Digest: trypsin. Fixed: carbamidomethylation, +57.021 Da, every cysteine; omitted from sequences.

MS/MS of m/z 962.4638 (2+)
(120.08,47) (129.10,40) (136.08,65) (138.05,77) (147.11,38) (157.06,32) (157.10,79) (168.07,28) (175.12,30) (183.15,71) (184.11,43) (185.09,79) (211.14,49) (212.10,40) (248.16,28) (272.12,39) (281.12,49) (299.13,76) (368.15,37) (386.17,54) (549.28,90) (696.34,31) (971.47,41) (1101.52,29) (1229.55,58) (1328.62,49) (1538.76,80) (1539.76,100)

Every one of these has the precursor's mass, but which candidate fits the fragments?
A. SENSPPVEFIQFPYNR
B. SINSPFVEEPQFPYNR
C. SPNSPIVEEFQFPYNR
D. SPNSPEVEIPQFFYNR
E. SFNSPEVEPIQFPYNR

SPNSPIVEEFQFPYNR, listed as C. Matches (b and y ions) = 3 for A, 3 for B, 10 for C, 6 for D and 3 for E.

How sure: 99%
Matched peaks: 120.08 (imm(F)), 136.08 (imm(Y)), 157.10 (a2), 175.12 (y1), 183.15 (int(PI-CO)), 184.11 (int(PN-CO)), 185.09 (b2), 211.14 (int(PI)), 212.10 (int(PN)), 281.12 (b3-H2O), 299.13 (b3), 368.15 (b4-H2O), 386.17 (b4), 549.28 (y4), 696.34 (y5), 971.47 (y7), 1229.55 (y9), 1328.62 (y10), 1538.76 (y12), 1539.76 (y12 isotope)